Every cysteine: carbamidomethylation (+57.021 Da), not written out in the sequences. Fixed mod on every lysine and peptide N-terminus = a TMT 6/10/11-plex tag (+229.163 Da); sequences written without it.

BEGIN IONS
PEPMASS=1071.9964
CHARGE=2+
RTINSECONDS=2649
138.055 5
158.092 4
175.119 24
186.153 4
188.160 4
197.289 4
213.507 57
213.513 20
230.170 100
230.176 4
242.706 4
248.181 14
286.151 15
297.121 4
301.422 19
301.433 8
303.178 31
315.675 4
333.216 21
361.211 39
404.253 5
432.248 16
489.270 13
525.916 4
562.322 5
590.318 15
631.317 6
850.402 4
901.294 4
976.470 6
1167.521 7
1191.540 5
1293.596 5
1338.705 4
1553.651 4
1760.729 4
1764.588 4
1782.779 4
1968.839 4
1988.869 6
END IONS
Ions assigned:
175.119: y1
303.178: y2
631.317: y6
1553.651: y14
1782.779: y17
361.211: b1
432.248: b2
489.270: b3
590.318: b4
850.402: b6
1167.521: b9
1968.839: b17
158.092: y1-17
286.151: y2-17
333.216: a1
404.253: a2
562.322: a4
230.170: tag ion
Top candidate: MAGTMETSEMVN(deam)GAAEQR (0.75); else MAGTMETSEMVNGAAEQR isolated at M+1 (0.10); else another sequence or form (0.15)
Either deamidation, or the instrument picked a heavier isotope.
Protein match: Spectrin beta chain, non-erythrocytic 1 (Sptbn1, Q62261)
Location: 2140-2157
Taxon: Mus musculus

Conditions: The sample was sourced from Mus musculus. The sample: run type: fraction series; material: hippocampus; time: 12 months of age; extract: RIPA-insoluble fraction (8 M urea, 2% SDS); tmt mix: wild type and N40K transgenic; fraction: 32. The protease here was trypsin. Spectra were acquired by HCD fragmentation; the instrument was Q Exactive HF.